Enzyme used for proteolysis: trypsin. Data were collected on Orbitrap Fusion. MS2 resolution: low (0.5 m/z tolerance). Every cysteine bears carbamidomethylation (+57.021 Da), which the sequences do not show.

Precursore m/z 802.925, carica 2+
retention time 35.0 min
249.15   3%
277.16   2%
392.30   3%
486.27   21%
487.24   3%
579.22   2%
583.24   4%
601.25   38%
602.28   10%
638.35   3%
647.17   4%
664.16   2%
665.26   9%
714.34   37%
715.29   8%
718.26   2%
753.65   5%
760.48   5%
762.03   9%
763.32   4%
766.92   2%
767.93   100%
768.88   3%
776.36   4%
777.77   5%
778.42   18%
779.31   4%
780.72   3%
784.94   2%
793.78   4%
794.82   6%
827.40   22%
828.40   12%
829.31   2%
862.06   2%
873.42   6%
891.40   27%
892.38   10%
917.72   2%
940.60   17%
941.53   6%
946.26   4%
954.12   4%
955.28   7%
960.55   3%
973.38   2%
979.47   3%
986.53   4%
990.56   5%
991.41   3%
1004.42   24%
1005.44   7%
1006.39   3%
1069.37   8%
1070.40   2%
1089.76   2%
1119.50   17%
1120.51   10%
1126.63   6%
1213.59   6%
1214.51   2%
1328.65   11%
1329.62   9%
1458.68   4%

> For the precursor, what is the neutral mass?
(m/z − 1.00728) × 2 = 1603.835 Da.

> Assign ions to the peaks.
249.15 a2, 277.16 b2, 486.27 y4, 487.24 y4 isotope, 583.24 y5-18, 601.25 y5, 602.28 y5 isotope, 647.17 b6-18, 665.26 b6, 714.34 y6, 715.29 y6 isotope, 778.42 b7, 779.31 b7 isotope, 827.40 y7, 828.40 y7 isotope, 873.42 b8-18, 891.40 b8, 892.38 b8 isotope, 940.60 y8, 941.53 y8 isotope, 986.53 b9-18, 1004.42 b9, 1005.44 b9 isotope, 1069.37 y9, 1070.40 y9 isotope, 1119.50 b10, 1120.51 b10 isotope, 1126.63 y10, 1213.59 y11, 1214.51 y11 isotope, 1328.65 y12, 1458.68 b13

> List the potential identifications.
YLDSGELIIDPLEK [very strong]

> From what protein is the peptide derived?
dCTP deaminase, dUMP-forming (dcd, A0ABT5UPS4), residues 11 to 24.

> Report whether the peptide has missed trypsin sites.
None present.

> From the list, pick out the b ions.
b2, b6, b7, b8, b9, b10 and b13.